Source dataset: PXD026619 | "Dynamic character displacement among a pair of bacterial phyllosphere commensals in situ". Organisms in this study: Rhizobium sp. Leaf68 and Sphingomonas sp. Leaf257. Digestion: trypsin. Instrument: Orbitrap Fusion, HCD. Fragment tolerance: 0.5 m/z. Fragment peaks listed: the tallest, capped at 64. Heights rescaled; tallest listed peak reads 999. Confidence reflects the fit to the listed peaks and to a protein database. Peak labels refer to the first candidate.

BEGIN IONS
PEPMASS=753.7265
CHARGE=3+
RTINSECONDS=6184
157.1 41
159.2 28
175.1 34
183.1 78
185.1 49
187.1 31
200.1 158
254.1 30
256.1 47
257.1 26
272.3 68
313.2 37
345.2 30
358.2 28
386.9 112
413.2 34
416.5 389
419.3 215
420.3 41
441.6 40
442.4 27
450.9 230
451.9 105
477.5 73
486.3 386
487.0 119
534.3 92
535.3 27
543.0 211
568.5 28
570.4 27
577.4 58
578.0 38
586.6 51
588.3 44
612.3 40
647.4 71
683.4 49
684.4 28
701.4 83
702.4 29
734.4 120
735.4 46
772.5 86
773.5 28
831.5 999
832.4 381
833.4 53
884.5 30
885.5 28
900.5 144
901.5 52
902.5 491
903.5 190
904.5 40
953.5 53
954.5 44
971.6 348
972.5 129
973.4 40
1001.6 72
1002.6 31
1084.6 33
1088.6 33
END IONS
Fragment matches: {"175.1": "y1 +R", "272.3": "y2 +P", "419.3": "y3 +F", "534.3": "y4 +D", "647.4": "y5 +I", "734.4": "y6 +S", "831.5": "y7 +P", "416.5": "y7^2", "902.5": "y8 +A", "1001.6": "y9 +V", "1088.6": "y10 +S", "200.1": "b2 +AQ", "358.2": "b4 +GT", "588.3": "b6 +TE", "701.4": "b7 +L", "772.5": "b8 +A", "386.9": "b8^2", "900.5": "b9 +Q", "450.9": "b9^2", "971.6": "b10 +A", "486.3": "b10^2", "1084.6": "b11 +L", "543.0": "b11^2", "157.1": "y1-H2O", "183.1": "b2-NH3", "570.4": "b6-H2O", "683.4": "b7-H2O", "953.5": "b10-H2O", "577.4": "b12-H2O^2", "420.3": "y3+i", "535.3": "y4+i", "702.4": "b7+i", "773.5": "b8+i", "832.4": "y7+i", "901.5": "b9+i", "903.5": "y8+i", "972.5": "b10+i", "1002.6": "y9+i"}
Proposed sequence: AQGTTELAQALSSVAPSIDFPR
Probability correct: 99%
Molecular formula: C98H159N27O34; Monoisotopic mass: 2258.1543 Da; Mass error: +1.5 ppm; Protein: TonB-dependent receptor (N4G62_01805, A0ABU5LLF3); Protein positions: 77-98; Measured neutral mass: 2258.158 Da; Stretches of unproven order: A1-Q2, G3-T4, T5-E6